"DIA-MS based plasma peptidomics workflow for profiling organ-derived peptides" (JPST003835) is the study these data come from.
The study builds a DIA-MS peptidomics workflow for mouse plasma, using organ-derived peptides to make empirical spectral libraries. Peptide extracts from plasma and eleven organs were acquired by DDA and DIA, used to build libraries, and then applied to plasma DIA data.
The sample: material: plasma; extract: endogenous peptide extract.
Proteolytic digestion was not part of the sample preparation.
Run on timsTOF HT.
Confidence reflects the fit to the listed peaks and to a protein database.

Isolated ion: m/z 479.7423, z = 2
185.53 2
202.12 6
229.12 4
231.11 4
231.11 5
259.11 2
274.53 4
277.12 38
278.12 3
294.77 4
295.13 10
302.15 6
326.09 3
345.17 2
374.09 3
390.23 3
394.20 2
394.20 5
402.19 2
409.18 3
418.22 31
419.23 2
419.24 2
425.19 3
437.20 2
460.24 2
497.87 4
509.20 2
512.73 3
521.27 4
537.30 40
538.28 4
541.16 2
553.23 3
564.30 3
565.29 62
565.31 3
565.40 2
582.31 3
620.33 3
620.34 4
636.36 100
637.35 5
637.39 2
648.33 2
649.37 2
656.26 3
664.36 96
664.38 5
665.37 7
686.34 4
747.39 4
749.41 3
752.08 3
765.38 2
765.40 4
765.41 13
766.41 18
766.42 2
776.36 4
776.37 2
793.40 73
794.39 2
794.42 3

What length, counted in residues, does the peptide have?
Number of residues: 8.

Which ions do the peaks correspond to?
277.12 = y2-H2O, 295.13 = y2, 390.23 = a4, 394.20 = y3, 418.22 = b4, 537.30 = a5, 565.29 = b5, 636.36 = a6, 664.36 = b6, 765.41 = a7, 776.37 = b7-NH3, 793.40 = b7

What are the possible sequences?
RGFGFVEF, probability 95%

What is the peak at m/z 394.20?
At m/z 394.20 the ion is y3, which denotes the last 3 residues (VEF), charge 1+.

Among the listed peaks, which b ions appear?
b4, b5, b6 and b7.